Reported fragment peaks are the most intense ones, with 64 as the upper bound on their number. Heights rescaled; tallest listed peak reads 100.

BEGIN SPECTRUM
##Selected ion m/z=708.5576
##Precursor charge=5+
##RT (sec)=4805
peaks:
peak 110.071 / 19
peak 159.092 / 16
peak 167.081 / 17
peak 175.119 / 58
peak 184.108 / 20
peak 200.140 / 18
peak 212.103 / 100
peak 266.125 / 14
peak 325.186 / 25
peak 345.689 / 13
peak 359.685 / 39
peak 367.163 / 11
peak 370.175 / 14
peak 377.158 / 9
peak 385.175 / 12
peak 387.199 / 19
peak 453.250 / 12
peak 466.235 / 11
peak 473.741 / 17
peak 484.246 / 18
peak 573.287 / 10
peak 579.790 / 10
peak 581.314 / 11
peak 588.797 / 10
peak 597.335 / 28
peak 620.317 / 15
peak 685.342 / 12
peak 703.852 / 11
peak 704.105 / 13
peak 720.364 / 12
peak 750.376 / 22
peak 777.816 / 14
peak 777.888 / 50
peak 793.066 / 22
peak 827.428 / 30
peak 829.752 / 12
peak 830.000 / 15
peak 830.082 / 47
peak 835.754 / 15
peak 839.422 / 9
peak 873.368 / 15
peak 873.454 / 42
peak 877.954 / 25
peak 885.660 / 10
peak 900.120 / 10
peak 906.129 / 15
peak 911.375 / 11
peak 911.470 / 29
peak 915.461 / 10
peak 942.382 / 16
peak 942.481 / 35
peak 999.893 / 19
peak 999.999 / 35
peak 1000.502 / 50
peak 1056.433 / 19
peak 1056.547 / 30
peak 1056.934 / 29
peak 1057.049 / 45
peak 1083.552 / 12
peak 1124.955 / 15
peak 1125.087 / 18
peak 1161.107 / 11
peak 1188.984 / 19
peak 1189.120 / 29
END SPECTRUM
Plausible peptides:
  PEGTVIIPNLQGAHLDETVWERPHEFWPDR	about even
Measured neutral mass: 3537.752 Da
Ion assignments: 175.12 y1, 387.20 y3, 573.29 y4, 720.36 y5, 620.32 y9 2+, 777.89 y11 2+, 750.38 y17 3+, 385.18 b4, 484.25 b5, 597.34 b6, 370.18 y3-NH3, 367.16 b4-H2O, 466.24 b5-H2O, 110.07 imm. H, 159.09 imm. W

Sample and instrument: The material is from Homo sapiens. Sample details: clinical group: histologically normal; time: adult; material: adrenal gland; extract: SDS-PAGE gel protein fractionation; method: gel fractionation, LTQ Orbitrap Elite; fraction: 14. Acquired with HCD fragmentation.